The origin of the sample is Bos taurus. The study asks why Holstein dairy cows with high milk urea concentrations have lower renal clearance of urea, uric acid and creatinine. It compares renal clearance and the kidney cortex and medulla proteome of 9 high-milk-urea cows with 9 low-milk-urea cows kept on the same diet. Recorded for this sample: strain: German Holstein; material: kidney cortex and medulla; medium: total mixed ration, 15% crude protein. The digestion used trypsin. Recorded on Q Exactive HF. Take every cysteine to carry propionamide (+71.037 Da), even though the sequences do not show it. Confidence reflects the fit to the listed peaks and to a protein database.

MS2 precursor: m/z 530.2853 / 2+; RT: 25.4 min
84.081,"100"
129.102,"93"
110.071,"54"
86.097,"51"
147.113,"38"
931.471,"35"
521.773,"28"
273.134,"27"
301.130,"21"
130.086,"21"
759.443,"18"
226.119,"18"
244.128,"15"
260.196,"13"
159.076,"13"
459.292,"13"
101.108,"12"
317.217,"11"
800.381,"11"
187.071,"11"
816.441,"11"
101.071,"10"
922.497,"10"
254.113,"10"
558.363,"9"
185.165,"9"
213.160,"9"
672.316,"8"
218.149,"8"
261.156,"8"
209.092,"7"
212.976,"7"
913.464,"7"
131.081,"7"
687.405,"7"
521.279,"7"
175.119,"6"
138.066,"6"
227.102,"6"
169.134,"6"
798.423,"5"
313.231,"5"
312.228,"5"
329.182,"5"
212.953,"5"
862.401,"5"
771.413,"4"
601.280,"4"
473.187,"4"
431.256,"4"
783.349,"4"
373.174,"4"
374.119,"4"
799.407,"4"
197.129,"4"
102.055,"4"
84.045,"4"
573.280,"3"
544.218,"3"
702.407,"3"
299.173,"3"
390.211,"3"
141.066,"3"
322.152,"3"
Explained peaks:
- y(1) +K, 147.11
- y(2) +L, 260.20
- y(4) +AQ, 459.29
- y(5) +V, 558.36
- y(6) +E, 687.41
- y(7) +E, 816.44
- y(8) +D, 931.47
- b(2) +KD, 244.13
- b(3) +E, 373.17
- b(5) +EV, 601.28
- b(6) +A, 672.32
- b(7) +Q, 800.38
- b(8) +L, 913.46
- y(1)-H2O, 129.10
- y(1)-NH3, 130.09
- y(7)-H2O, 798.42
- y(7)-NH3, 799.41
- b(2)-H2O, 226.12
- b(2)-NH3, 227.10
- b(7)-NH3, 783.35
- a(1), 101.11
- precursor-H2O++, 521.28
- precursor-NH3++, 521.77
- int VAQ, 299.17
- int DEE, 374.12
- int DEEV, 473.19
- Imm-E-H2O, 84.05
- Imm-K-NH3, 84.08
- Imm-L/I, 86.10
- Imm-Q, 101.07
- Imm-E, 102.06
Sequence: KDEEVAQLK, probability 0.99
Elemental formula: C45H78N12O17; Precursor error: -4.5 ppm; Cleavages seen: 8 of 8; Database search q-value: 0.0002; Measured neutral mass: 1058.556 Da; Order not fixed by the main ion series: none